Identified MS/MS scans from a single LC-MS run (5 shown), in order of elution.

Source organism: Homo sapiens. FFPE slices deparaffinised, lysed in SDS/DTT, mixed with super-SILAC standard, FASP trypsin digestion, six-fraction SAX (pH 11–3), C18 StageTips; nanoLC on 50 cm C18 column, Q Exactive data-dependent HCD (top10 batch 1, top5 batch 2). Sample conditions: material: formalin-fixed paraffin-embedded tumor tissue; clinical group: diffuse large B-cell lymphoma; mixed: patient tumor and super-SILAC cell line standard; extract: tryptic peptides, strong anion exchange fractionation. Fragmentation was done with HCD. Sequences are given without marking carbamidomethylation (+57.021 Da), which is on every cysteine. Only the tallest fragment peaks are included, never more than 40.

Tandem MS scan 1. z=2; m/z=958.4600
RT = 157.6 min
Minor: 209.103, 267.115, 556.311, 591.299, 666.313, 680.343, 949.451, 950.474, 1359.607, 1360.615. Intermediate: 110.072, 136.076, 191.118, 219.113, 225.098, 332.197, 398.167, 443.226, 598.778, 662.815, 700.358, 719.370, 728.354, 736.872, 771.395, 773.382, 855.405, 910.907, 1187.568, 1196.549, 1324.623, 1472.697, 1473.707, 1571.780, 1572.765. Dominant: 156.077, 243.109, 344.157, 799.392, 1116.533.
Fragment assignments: 156.077 is y1 | 799.392 is b7 | 1116.533 is y10 | 344.157 is y3 | 243.109 is y2 | 332.197 is b3 | 219.113 is b2 | 110.072 is immonium H | 728.354 is b6 | 443.226 is y4 | 1187.568 is y11 | 700.358 is a6 | 1324.623 is y12 | 1473.707 is b13 isotope | 225.098 is y2-H2O | 136.076 is immonium Y | 771.395 is a7 | 1472.697 is b13 | 598.778 is b11++ | 1196.549 is b11 | 1571.780 is b14 | 662.815 is y12++ | 191.118 is a2 | 719.370 is y6 | 398.167 is internal PAND | 949.451 is prec-NH3++ | 556.311 is y5 | 591.299 is b5 | 209.103 is internal HA | 1360.615 is b12 isotope | 1359.607 is b12
Rank 1: AFLMQHAPANDYLVTSH selected as M+1
Chance of being right: 90%
Mods: none | Cleavages seen: 11 of 16 | Observed mass: 1914.905 Da (M+1 peak) | Residues whose order the peaks leave open: A1-F2, M4-Q5, P8-D11

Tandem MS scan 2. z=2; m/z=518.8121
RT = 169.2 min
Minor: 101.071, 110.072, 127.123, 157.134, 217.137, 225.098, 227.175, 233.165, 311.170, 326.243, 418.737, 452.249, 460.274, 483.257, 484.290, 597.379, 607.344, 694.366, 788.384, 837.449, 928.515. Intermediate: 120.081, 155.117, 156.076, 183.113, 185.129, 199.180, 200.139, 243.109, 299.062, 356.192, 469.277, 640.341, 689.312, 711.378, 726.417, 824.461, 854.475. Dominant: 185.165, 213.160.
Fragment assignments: 185.165 is a2 | 213.160 is b2 | 824.461 is y8 | 243.109 is y2 | 711.378 is y7 | 185.129 is internal LA | 156.076 is y1 | 640.341 is y6 | 356.192 is y3 | 469.277 is y4 | 199.180 is internal IL-CO | 460.274 is y9-H2O++ | 225.098 is y2-H2O | 157.134 is internal LA-CO | 110.072 is immonium H | 326.243 is b3 | 227.175 is internal IL
Rank 1: VILAGNLLSH
Chance of being right: 99%
Mods: none | Cleavages seen: 7 of 9 | Observed mass: 1035.610 Da | Residues whose order the peaks leave open: V1-I2, G5-N6

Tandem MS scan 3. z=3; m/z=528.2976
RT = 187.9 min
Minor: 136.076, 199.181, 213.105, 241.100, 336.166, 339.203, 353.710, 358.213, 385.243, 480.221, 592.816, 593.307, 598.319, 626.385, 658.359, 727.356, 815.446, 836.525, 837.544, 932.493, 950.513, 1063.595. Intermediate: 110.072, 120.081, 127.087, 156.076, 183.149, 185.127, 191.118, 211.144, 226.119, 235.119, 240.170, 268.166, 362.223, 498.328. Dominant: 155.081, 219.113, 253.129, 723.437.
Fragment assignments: 253.129 is y2 | 155.081 is b2 | 235.119 is y2-H2O | 127.087 is a2 | 156.076 is y1 | 120.081 is immonium F | 268.166 is b3 | 110.072 is immonium H | 240.170 is a3 | 358.213 is internal PLF | 592.816 is y11-H2O++ | 658.359 is y12++ | 336.166 is internal PHT
Rank 1: GPILGSPHTPLFLPH
Chance of being right: 90%
Mods: none | Cleavages seen: 4 of 14 | Observed mass: 1581.871 Da | Residues whose order the peaks leave open: G1-P2, L4-L13

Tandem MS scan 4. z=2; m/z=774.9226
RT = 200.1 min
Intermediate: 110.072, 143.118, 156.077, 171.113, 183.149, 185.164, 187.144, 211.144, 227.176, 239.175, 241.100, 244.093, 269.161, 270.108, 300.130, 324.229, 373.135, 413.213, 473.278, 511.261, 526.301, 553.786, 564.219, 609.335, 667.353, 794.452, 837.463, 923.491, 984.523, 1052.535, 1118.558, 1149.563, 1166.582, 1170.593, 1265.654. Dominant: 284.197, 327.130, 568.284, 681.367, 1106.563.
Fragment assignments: 284.197 is b3 | 568.284 is y5 | 681.367 is y6 | 1166.582 is y10 | 171.113 is b2 | 156.077 is y1 | 794.452 is y7 | 143.118 is a2 | 110.072 is immonium H | 923.491 is y8 | 269.161 is y2 | 1265.654 is y11 | 413.213 is internal LGNQ | 300.130 is internal GNQ | 244.093 is internal NE | 373.135 is internal NEE | 1149.563 is y10-NH3 | 1052.535 is y9 | 227.176 is internal LL | 511.261 is y4
Rank 1: GLLVNEEILGNQIH
Chance of being right: 99%
Mods: none | Cleavages seen: 11 of 13 | Observed mass: 1547.831 Da | Residues whose order the peaks leave open: G1-L2, N11-Q12

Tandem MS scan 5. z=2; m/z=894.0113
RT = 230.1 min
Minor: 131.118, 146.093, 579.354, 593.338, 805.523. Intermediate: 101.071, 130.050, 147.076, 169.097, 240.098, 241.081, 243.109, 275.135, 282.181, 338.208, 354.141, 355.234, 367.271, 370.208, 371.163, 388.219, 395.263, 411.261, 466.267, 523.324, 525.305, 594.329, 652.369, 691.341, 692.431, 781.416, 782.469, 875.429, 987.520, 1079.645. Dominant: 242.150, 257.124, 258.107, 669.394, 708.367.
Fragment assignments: 257.124 is y2-H2O | 669.394 is y6 | 708.367 is b6 | 242.150 is internal IQ | 258.107 is y2-NH3 | 275.135 is y2 | 147.076 is y1 | 282.181 is internal LPA | 594.329 is b5 | 338.208 is b3 | 466.267 is b4 | 523.324 is internal PALLQ | 169.097 is internal PA | 388.219 is y3 | 691.341 is b6-NH3 | 1079.645 is y10 | 395.263 is internal LLPA | 355.234 is internal IIQ | 101.071 is immonium Q | 130.050 is y1-NH3 | 370.208 is y3-H2O | 243.109 is internal QN | 987.520 is b9-H2O | 652.369 is y6-NH3 | 411.261 is internal PSLL | 875.429 is b8-NH3 | 579.354 is internal PSLLPA
Rank 1: [Gln->pyro-Glu]-QIIQQNPSLLPALLQQ
Chance of being right: 99%
Mods: cyclisation to pyroglutamate on the N-terminus | Cleavages seen: 8 of 15 | Observed mass: 1786.008 Da | Residues whose order the peaks leave open: Q1-I3, P7-L10, P11-L13